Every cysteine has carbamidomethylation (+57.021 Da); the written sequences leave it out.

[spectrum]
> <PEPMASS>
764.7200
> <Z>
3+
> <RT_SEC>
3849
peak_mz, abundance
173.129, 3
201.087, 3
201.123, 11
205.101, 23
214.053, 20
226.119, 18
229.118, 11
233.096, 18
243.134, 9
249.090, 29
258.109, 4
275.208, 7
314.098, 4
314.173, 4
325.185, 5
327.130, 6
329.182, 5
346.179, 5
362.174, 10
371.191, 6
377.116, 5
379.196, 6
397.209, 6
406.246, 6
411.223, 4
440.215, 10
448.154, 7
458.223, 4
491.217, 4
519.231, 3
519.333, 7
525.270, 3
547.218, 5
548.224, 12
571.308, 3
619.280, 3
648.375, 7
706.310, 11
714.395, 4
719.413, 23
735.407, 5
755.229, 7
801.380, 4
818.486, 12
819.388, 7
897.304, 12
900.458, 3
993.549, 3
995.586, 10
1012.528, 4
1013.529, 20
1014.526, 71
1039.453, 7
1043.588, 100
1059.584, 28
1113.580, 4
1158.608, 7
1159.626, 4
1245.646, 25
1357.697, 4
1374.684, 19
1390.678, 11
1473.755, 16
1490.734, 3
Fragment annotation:
173.129: SL-CO internal
201.087: AE internal
201.123: SL internal
226.119: PQ internal
229.118: VE internal
243.134: LE internal
249.090: b_2
258.109: EQ internal
275.208: y_2
314.173: AEI internal
325.185: PQV internal
329.182: QSL internal
362.174: b_3
371.191: LEQ internal
406.246: y_3
440.215: DPQV internal
458.223: LEQS internal
491.217: b_4
519.333: y_4
525.270: PQVAE internal
571.308: y_10-NH3++
619.280: b_5
648.375: y_5
706.310: b_6
719.413: y_6
801.380: b_7-H2O
818.486: y_7
819.388: b_7
900.458: b_8-H2O
1013.529: y_18-H2O++
1043.588: y_9
1158.608: y_10
1245.646: y_11
1374.684: y_12
1473.755: y_13
Ranking:
1. TM[Oxidation]LEQSLVESDPQVAEIMKK (confidence 99%)
Chemical formula: C97H166N24O35S2; Mass error: -0.3 ppm; Share of listed intensity explained: 58%; Backbone bonds with an ion: 16 of 19; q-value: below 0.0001; Neutral mass: 2291.138 Da; Stretches of unproven order: T1-M2, P12-Q13

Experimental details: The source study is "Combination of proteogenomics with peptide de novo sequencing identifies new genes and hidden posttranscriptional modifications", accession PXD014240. Derived from Sordaria macrospora. Sample conditions: strain: R19027 (wild type); genotype: wild type; genome: PRJNA391581; material: mycelium; time: 7 days; medium: BMM liquid medium; method: trypsin digestion, pH 8. Proteolytic enzyme: trypsin.